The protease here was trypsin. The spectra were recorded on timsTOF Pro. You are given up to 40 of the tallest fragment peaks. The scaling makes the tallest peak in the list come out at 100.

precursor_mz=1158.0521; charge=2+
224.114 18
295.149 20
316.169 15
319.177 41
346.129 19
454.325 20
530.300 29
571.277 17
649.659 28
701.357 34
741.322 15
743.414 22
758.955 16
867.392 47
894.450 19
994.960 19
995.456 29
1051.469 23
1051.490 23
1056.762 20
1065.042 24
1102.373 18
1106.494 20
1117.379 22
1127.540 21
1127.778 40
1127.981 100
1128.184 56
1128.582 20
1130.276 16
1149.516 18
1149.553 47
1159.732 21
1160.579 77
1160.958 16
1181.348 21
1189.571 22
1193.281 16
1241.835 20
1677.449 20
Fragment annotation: none made
Top candidate: none found
Neutral mass: 2314.090 Da